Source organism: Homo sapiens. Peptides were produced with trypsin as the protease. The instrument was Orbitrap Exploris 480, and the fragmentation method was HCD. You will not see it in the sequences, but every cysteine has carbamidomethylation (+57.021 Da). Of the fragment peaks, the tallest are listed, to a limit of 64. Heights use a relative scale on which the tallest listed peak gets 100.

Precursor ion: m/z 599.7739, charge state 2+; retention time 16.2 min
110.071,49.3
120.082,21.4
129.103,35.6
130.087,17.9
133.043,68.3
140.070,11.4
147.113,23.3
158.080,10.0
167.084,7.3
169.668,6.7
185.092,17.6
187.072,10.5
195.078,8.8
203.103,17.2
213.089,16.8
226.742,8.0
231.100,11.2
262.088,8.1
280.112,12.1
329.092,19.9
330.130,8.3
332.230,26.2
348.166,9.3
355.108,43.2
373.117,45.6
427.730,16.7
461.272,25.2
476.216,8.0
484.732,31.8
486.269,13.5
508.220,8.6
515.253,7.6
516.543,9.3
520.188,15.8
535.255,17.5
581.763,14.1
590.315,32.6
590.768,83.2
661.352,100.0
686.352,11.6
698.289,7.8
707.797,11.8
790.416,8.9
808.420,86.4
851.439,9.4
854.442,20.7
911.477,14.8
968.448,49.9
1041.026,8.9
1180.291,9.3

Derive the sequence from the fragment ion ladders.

The precursor appears at m/z 599.7739 with charge 2+; its neutral mass is 1197.533 Da.

For the y series, read from the C-terminus and start from water plus a proton (19.018):
y1 147.113: +128.095 = K
y3 332.230: +185.117 = possibly G + K (order not shown)
y4 461.272: +129.042 = E
y5 590.315: +129.043 = E
y6 661.352: +71.037 = A
y7 808.420: +147.068 = F
y8 968.448: +160.028 = C(+57.02)
Final y -> MH+: 230.09 = possibly E + T, or M + V (order not shown)

These steps get as far as [230.09]CFAEE[185.117]K, leaving the gaps open.

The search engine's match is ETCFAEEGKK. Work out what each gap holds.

- ET: calculated 230.090, observed 230.09
- GK: calculated 185.116, observed 185.117
Calculated mass 1197.534 Da; observed 1197.533 Da.

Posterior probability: 99%
Ions assigned: 147.113 [y(1)]; 332.230 [y(3)]; 461.272 [y(4)]; 590.315 [y(5)]; 661.352 [y(6)]; 808.420 [y(7)]; 968.448 [y(8)]; 484.732 [y(8)^2]; 535.255 [y(9)^2]; 231.100 [b(2)]; 129.103 [y(1)-H2O]; 130.087 [y(1)-NH3]; 790.416 [y(7)-H2O]; 476.216 [y(8)-NH3^2]; 213.089 [b(2)-H2O]; 373.117 [b(3)-H2O]; 520.188 [b(4)-H2O]; 203.103 [a(2)]; 590.768 [precursor-H2O^2]; 187.072 [internal EG]; 262.088 [internal TC]; 330.130 [internal AEE]; 120.082 [Imm-F]; 133.043 [Imm-C(cam)]